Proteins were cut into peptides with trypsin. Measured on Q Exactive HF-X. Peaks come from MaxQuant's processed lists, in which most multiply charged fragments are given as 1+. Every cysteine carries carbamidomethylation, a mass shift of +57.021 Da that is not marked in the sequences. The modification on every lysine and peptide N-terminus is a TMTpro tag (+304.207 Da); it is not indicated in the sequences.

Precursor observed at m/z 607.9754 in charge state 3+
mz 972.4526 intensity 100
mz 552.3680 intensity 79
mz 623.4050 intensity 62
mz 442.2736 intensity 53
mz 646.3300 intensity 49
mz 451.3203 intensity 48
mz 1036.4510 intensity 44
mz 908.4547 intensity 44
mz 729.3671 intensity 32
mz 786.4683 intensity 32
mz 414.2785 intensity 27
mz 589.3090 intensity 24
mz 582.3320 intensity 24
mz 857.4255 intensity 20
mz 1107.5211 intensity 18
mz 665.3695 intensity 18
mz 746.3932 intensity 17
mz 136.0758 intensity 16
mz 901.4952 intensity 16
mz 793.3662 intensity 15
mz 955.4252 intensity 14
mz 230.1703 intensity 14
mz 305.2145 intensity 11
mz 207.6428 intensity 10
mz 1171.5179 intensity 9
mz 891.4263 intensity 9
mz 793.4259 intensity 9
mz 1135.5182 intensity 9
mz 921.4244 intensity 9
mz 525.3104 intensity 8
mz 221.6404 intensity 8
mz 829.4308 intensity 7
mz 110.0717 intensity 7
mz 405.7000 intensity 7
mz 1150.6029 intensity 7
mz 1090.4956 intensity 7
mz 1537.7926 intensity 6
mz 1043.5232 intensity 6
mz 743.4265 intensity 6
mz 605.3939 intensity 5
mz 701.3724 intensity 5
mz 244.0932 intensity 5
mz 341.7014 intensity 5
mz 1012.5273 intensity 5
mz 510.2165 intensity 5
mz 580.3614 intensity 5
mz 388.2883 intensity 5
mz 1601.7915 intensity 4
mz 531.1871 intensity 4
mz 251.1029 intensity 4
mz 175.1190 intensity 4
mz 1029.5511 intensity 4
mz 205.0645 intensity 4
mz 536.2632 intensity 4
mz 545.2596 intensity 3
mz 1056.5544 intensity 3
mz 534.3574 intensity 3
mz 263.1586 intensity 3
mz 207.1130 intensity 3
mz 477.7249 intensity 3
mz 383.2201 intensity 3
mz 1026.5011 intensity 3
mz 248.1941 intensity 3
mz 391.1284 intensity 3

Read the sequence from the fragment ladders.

Given a precursor m/z of 607.9754 and a charge of 3+, the neutral mass equals 1820.904 Da.

With water plus a proton (19.018) as the starting point, the y ladder from the C-terminus reads:
y1 451.3203: +432.3025 = K(+304.21)
y2 552.3680: +101.0477 = T
y3 623.4050: +71.0370 = A
y4 786.4683: +163.0633 = Y
y5 901.4952: +115.0269 = D
y6 1029.5511: +128.0559 = Q
The gap from the last y ion to the whole peptide (MH+) is 792.36, which corresponds to a gap that this step does not resolve

Stepping through the b ions from the N-terminus, beginning from a proton (1.007):
b1 442.2736: +441.2663 = H with the terminal +304.21
b2 589.3090: +147.0354 = M(+15.99)
b3 646.3300: +57.0210 = G
b4 793.3662: +147.0362 = M(+15.99)
b5 921.4244: +128.0582 = Q
b6 1036.4510: +115.0266 = D

The peptide comes out as HM[+15.9949]GM[+15.9949]QDYATK, calculated mass 1820.905 Da.

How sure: 0.99
Fragment matches:
mz,ion
972.45,b6-CH4SO
552.37,y2
623.41,y3
442.27,b1
646.33,b3
451.32,y1
1036.45,b6
729.37,b4-CH4SO
786.47,y4
414.28,a1
589.31,b2
582.33,b3-CH4SO
857.43,b5-CH4SO
136.08,imm. Y
901.50,y5
793.37,b4
305.21,intact tag
1135.52,b7-CH4SO
921.42,b5
525.31,b2-CH4SO
221.64,b1++
110.07,imm. H
605.39,y3-H2O
244.09,internal-QD
1012.53,y6-NH3
510.22,b6-NH3++
1029.55,y6
205.06,internal-M[+15.9949]G
534.36,y2-H2O
391.13,internal-M[+15.9949]QD